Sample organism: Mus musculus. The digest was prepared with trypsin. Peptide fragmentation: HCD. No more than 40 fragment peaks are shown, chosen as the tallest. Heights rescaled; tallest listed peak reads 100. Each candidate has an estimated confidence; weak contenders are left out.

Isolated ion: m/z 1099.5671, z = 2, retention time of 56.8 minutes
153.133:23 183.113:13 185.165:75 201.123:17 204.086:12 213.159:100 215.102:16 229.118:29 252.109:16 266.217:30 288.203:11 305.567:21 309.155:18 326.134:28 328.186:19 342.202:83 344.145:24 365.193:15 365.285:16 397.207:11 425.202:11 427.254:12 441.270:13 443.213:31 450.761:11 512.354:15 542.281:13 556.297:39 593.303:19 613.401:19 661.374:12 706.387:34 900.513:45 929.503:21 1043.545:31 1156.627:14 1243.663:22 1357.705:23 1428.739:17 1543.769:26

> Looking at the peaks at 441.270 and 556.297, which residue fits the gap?
The two peaks differ by 115.027; this matches aspartate (D), residue mass 115.027.

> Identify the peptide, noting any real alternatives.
{"IVEVDVDANSLNSNDTFVLK[Label:13C(6)]": 0.99}

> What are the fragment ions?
[(153.133, "y1"), (266.217, "y2"), (365.285, "y3"), (512.354, "y4"), (613.401, "y5"), (929.503, "y8"), (1043.545, "y9"), (1156.627, "y10"), (1243.663, "y11"), (1357.705, "y12"), (1428.739, "y13"), (1543.769, "y14"), (213.159, "b2"), (342.202, "b3"), (441.270, "b4"), (556.297, "b5"), (185.165, "a2"), (183.113, "internal SL-H2O"), (201.123, "internal SL"), (215.102, "internal VD"), (229.118, "internal VE"), (326.134, "internal EVD-H2O"), (328.186, "internal VEV"), (344.145, "internal EVD"), (443.213, "internal VEVD")]